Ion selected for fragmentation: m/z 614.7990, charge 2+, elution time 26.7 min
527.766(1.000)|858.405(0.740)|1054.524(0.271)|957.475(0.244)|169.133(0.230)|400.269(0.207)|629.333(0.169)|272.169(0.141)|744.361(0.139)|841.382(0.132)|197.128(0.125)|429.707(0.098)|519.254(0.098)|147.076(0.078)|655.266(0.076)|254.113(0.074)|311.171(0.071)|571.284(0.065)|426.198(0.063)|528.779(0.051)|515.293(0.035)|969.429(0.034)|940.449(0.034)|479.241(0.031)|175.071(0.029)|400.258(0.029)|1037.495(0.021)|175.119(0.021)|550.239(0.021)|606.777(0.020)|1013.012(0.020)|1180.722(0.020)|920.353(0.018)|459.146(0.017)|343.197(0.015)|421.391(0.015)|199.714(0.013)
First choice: SSPVNDNDKPR
Estimated probability: 0.99
Monoisotopic mass: 1227.5844 Da
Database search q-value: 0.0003
Neutral mass: 1227.583 Da
Peak identities: 175.12 [y1]; 272.17 [y2]; 400.27 [y3]; 515.29 [y4]; 629.33 [y5]; 744.36 [y6]; 858.41 [y7]; 429.71 [y7²⁺]; 957.48 [y8]; 479.24 [y8²⁺]; 1054.52 [y9]; 527.77 [y9²⁺]; 571.28 [y10²⁺]; 175.07 [b2]; 841.38 [y7-NH3]; 940.45 [y8-NH3]; 1037.50 [y9-NH3]; 519.25 [y9-NH3²⁺]; 254.11 [b3-H2O]; 147.08 [a2]; 169.13 [int(PV-CO)]; 197.13 [int(PV)]; 311.17 [int(PVN)]; 426.20 [int(PVND)]; 459.15 [int(NDND)]; 655.27 [int(PVNDND)]

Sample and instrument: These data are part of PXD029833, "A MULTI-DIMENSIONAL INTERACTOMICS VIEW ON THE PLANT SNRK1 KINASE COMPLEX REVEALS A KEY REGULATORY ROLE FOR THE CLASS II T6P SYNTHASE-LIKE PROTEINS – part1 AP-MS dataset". Sample organism: Arabidopsis thaliana. The peptides come from proteins digested with trypsin.